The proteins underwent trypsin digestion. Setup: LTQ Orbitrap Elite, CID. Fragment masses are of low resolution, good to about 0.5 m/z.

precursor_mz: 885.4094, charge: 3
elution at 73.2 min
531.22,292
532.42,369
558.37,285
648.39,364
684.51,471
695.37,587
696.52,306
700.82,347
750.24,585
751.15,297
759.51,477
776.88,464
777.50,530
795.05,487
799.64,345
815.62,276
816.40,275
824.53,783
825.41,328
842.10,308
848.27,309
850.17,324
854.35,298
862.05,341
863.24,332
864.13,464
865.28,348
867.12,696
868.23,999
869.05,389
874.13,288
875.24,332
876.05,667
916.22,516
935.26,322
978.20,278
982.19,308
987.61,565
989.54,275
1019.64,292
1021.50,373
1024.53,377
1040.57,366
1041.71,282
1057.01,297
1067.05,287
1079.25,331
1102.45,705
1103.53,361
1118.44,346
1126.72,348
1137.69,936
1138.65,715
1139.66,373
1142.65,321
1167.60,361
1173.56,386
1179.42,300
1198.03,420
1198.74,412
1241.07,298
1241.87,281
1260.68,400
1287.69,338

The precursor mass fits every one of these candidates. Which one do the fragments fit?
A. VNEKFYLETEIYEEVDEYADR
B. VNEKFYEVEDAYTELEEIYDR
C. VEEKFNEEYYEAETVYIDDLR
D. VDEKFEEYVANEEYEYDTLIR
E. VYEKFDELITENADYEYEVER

Answer E: VYEKFDELITENADYEYEVER. Matched b and y ions: 3 for A, 6 for B, 3 for C, 3 for D and 15 for E.

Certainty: 99%
Peak identities: {"b9": 1137.69, "y6": 824.53, "b9 M+1": 1138.65, "y8": 1102.45, "y5": 695.37, "y7": 987.61, "b15++": 916.22, "y12++": 759.51, "b11++": 684.51, "b13++": 776.88, "y9": 1173.56, "b8": 1024.53, "y4": 532.42, "y8 M+1": 1103.53, "b18++": 1126.72, "y10": 1287.69, "y6 M+1": 825.41, "y5 M+1": 696.52}